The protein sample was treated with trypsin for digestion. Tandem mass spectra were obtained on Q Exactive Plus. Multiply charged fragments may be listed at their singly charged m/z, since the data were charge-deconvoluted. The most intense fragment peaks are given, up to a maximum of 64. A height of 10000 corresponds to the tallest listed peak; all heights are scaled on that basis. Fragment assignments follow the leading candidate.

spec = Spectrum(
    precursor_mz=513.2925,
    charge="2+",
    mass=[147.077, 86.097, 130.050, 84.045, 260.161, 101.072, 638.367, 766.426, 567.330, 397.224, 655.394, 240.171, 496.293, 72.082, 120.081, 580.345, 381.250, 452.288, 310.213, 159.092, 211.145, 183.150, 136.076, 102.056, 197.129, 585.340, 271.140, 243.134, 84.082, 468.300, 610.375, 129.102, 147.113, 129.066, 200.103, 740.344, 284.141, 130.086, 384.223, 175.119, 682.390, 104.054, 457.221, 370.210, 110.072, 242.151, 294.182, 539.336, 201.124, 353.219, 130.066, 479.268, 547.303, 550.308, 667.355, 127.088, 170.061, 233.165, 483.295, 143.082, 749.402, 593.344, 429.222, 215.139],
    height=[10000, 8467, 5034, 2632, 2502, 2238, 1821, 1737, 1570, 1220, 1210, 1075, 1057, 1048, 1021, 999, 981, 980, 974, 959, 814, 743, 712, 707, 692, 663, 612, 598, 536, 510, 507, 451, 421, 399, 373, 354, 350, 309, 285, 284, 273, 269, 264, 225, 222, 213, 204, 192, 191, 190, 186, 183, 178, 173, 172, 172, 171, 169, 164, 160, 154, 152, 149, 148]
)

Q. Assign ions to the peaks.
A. 147.077 y_1+; 86.097 L/I immonium; 130.050 y_1-NH3+; 84.045 Q-NH3 immonium; 260.161 y_2+; 101.072 Q immonium; 638.367 b_6+; 766.426 b_7+; 567.330 b_5+; 397.224 b_3+; 496.293 b_4+; 72.082 V immonium; 580.345 internal PLVAAQ; 381.250 internal PLVA; 452.288 internal PLVAA; 310.213 internal PLV; 159.092 W immonium; 211.145 internal PL; 183.150 internal PL-CO; 271.140 internal AAQ; 243.134 y_2-NH3+; 468.300 a_4+; 610.375 a_6+; 129.066 y_1-H2O+; 200.103 internal AQ; 284.141 b_2+; 384.223 internal AAQL; 370.210 y_3-H2O+; 242.151 y_2-H2O+; 539.336 a_5+; 143.082 internal AA; 749.402 b_7-NH3+

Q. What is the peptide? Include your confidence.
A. WPLVAAQLQ [confident]

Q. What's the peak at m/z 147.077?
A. m/z: 147.077 | Ion: y_1+ | Description: the last residue (Q), charge 1+

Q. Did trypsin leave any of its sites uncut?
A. No.

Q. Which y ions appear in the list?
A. y1 and y2.